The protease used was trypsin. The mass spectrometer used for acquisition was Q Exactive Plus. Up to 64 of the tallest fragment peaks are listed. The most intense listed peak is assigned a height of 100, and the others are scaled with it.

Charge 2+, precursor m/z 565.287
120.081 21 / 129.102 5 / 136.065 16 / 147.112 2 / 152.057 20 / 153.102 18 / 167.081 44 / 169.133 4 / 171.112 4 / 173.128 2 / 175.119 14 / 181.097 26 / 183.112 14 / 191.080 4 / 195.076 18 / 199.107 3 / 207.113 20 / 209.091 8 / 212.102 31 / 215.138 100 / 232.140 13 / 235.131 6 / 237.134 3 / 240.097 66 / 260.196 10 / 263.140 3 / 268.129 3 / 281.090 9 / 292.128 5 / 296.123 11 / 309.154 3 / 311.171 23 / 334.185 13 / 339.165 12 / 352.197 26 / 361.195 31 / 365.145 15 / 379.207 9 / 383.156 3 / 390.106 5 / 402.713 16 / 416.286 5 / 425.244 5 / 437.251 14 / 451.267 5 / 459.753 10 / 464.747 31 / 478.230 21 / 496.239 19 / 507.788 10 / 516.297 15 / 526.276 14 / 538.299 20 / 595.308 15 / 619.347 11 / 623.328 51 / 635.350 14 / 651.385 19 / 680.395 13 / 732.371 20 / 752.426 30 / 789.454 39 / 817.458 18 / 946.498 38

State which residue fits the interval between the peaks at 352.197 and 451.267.
The observed gap, 99.070, agrees with the residue mass of valine (V), 99.068.

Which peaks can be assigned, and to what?
y2 +PV 215.14, y3 +H 352.20, y4 +V 451.27, y6 +SL 651.39, y7 +T 752.43, y8^2 +P 425.24, b2 +LS[Phospho] 281.09, y3-H2O 334.19, y9-H3PO4^2 459.75, b2-H3PO4 183.11, b7-H3PO4 680.40, b8-H3PO4 817.46, precursor-H3PO4^2 516.30, internal-SLVH 437.25, internal-PTSLVH 635.35

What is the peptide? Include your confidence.
LS[Phospho]PTSLVHPV
Estimated confidence: confident, 99%